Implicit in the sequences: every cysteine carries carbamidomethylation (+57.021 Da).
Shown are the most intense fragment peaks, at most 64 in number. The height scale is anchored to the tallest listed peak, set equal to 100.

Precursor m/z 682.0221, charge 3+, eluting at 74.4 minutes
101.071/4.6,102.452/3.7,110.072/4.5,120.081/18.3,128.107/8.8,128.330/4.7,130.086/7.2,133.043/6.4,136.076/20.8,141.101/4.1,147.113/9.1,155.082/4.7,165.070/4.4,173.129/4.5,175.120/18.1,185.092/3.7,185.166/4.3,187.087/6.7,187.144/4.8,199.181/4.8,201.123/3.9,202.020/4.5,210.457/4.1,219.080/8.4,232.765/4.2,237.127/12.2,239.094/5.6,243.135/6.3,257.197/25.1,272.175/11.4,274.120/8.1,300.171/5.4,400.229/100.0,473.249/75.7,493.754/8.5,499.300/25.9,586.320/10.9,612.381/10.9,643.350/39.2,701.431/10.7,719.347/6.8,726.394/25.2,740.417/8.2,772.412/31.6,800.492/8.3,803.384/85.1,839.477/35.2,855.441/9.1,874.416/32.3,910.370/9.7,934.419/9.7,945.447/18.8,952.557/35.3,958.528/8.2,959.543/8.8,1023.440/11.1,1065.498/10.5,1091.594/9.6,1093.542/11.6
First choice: VYIHNVLIM(+15.99)AACGLPGGSR - very high
Modifications: oxidation on M9 | Calculated monoisotopic mass: 2043.0394 Da | Error: +2.5 ppm | Bonds covered: 10 of 18 | Protein match: Dynein heavy chain at 62B (Dhc62B, Q7KVA7) | Position in protein: 2016-2034 | Neutral mass: 2043.044 Da | Stretches of unproven order: V1-V6, P15-S18
Fragment assignments: H immonium (110.072), C(cam) immonium (133.043), Y immonium (136.076), internal PG (155.082), y1 (175.120), internal M(+15.99)A (219.080), y5 2+ (237.127), y5 (473.249), y6 (586.320), y7 (643.350), b6 (726.394), y8 (803.384), b7 (839.477), y9 (874.416), y10 (945.447), b8 (952.557)
Probably co-isolated: KCDLYDDLTM(+15.99)CIVPQR (3+), giving y3 (400.229), y4 (499.300), y5 (612.381), y6 (772.412), b8 (1023.440)

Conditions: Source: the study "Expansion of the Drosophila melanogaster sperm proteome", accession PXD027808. The sample analysed here came from Drosophila melanogaster. Sample details: strain: w1118; material: sperm from seminal vesicles; time: 7 days old; medium: cornmeal medium. Proteolysis: trypsin. The data come from Q Exactive.